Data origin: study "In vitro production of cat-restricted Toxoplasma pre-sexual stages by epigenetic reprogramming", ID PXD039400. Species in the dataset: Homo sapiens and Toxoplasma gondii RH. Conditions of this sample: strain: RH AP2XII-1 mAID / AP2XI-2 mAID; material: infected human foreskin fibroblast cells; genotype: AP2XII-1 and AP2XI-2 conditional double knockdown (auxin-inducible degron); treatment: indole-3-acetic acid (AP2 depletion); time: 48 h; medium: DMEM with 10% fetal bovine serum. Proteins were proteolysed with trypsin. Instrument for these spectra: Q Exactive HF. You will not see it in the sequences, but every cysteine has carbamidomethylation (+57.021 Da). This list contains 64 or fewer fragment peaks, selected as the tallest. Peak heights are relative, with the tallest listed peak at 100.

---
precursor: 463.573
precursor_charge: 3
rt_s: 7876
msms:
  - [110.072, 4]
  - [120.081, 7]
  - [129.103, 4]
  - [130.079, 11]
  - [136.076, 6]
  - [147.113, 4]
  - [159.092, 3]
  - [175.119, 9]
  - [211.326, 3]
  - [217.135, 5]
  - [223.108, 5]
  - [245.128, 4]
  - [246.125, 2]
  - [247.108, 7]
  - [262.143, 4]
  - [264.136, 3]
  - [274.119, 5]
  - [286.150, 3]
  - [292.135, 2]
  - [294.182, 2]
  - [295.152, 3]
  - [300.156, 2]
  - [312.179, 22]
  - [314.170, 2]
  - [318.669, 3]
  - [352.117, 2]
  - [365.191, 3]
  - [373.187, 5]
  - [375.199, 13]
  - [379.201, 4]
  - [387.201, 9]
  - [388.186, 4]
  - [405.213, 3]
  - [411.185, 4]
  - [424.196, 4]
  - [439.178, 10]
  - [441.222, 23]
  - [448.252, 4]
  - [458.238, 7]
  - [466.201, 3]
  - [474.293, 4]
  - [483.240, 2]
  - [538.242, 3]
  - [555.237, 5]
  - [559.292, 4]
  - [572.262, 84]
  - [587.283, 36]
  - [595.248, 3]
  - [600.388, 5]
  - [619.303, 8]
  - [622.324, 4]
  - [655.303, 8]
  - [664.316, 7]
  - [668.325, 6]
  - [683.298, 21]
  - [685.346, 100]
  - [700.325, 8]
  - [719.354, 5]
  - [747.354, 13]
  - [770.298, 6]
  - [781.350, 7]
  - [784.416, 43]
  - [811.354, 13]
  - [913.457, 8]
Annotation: 175.119 y1 | 312.179 y2 | 441.222 y3 | 572.262 y4 | 685.346 y5 | 784.416 y6 | 913.457 y7 | 405.213 b3 | 295.152 y2-NH3 | 424.196 y3-NH3 | 555.237 y4-NH3 | 668.325 y5-NH3 | 274.119 b2-H2O | 387.201 b3-H2O | 388.186 b3-NH3 | 458.238 b4-H2O | 587.283 b5-H2O | 264.136 a2 | 300.156 int. AEV | 314.170 int. LAE | 110.072 imm(H) | 136.076 imm(Y)
Proposed peptide: QYLAEVLMEHR (secure, 99%)
PTMs: none
Cleavages seen: 8 of 10
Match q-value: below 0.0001
Protein: Transmembrane protein (TGRH88_029050, A0A7J6K800)
Position in protein: 172-182
Neutral mass: 1387.697 Da
Residues whose order the peaks leave open: Q1-L3